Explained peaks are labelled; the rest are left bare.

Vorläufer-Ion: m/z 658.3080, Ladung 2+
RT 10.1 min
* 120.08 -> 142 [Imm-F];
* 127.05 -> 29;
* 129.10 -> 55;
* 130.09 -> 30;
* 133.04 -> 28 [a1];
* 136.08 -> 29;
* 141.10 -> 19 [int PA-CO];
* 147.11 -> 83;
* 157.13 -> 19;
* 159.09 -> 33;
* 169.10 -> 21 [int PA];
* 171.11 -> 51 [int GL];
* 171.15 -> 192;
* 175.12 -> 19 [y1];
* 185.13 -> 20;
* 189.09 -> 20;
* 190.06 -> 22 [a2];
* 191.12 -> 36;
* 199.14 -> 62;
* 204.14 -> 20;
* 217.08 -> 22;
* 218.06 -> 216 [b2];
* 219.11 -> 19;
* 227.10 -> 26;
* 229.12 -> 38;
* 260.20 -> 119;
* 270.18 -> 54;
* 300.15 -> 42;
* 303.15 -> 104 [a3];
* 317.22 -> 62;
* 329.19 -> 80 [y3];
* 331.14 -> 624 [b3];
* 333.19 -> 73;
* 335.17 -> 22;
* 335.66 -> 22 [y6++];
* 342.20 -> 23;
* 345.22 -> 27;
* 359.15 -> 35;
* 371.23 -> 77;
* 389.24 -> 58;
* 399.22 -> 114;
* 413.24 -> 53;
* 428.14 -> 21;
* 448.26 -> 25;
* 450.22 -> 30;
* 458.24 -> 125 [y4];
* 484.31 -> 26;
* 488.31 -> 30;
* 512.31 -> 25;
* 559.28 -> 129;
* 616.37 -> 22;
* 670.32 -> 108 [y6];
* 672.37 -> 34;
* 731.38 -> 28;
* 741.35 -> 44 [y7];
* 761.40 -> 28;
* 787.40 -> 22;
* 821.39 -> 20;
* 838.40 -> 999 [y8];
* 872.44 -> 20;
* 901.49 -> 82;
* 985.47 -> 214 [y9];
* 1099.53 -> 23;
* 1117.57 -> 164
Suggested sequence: C[+57.0215]GLFPAPDEGPR
Confidence: near certain
Next best: none
Modifications: carbamidomethylation on C1; Theoretical neutral mass: 1314.6027 Da; Mass error: -0.9 ppm; Matched intensity: 56%; Backbone bonds with an ion: 8 of 11; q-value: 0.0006

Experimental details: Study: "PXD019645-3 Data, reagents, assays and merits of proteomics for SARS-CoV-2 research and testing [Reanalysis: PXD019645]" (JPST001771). Protein cleavage by trypsin. The spectra were recorded on Orbitrap Fusion Lumos.